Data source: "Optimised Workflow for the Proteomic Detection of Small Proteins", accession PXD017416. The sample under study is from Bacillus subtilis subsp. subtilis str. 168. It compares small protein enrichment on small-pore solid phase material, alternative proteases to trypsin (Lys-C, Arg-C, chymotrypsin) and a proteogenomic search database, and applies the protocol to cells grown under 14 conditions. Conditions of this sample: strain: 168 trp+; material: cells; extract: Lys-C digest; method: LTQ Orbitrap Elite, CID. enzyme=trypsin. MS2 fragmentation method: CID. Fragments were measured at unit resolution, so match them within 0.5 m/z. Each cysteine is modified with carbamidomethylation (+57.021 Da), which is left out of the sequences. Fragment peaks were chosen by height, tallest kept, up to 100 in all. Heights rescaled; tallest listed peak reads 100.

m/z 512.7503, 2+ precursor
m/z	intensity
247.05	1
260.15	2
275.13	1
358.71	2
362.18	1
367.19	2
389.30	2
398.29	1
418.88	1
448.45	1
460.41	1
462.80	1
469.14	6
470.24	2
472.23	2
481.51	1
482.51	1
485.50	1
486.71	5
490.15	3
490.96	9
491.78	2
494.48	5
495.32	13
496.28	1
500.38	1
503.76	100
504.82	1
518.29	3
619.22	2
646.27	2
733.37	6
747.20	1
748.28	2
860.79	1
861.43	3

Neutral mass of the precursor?
1023.486 Da, the result of (m/z minus 1.00728) times 2.

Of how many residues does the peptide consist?
Its length is 8 residues.

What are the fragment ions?
260.15 y2 | 389.30 y3 | 518.29 y4 | 646.27 y5 | 733.37 y6 | 490.15 b4-NH3 | 748.28 b6-NH3 | 861.43 b7-NH3 | 503.76 prec-H2O(2+)

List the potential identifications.
QYSQEELK (prob. 0.99)